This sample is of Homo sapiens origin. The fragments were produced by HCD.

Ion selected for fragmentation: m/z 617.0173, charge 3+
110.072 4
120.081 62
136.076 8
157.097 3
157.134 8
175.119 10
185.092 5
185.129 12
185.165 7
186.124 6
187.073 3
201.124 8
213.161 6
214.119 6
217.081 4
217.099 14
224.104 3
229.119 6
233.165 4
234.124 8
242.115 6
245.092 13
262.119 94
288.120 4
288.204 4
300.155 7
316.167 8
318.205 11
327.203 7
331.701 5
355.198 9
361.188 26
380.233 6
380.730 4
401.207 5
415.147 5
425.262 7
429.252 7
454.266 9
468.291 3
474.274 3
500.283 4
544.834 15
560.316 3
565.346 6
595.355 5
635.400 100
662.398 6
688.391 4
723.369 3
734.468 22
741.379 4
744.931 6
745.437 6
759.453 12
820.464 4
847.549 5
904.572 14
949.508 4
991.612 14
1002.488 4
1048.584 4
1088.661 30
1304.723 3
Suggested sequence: FNVLADTPSGLVPLHLR
Match confidence: confident, 99%
Modified residues: none
Theoretical neutral mass: 1848.0258 Da
Mass error: +2.3 ppm
Explained intensity: 82%
Organism: Homo sapiens
Observed mass: 1848.030 Da
Matched peaks: 635.400 (y5) | 262.119 (b2) | 120.081 (Imm-F) | 1088.661 (y10) | 361.188 (b3) | 734.468 (y6) | 544.834 (y10++) | 991.612 (y9) | 904.572 (y8) | 245.092 (b2-NH3) | 185.129 (internal LA) | 318.205 (y5++) | 175.119 (y1) | 355.198 (internal PSGL) | 454.266 (internal PSGLV) | 157.134 (internal LA-CO) | 234.124 (a2) | 425.262 (y3) | 327.203 (internal NVL) | 300.155 (internal LAD) | 185.165 (internal VL-CO) | 186.124 (internal NV-CO) | 213.161 (internal VL) | 242.115 (internal PSG) | 745.437 (y14++ M+1) | 744.931 (y14++) | 214.119 (internal NV) | 595.355 (y11++) | 401.207 (internal LADT) | 185.092 (internal PS) | 847.549 (y7) | 688.391 (y13++) | 288.120 (internal ADT) | 288.204 (y2) | 110.072 (Imm-H) | 1002.488 (b10) | 217.081 (internal DT) | 1304.723 (y12) | 187.073 (internal AD) | 157.097 (internal PS-CO) | 474.274 (b4) | 224.104 (internal PSG-H2O)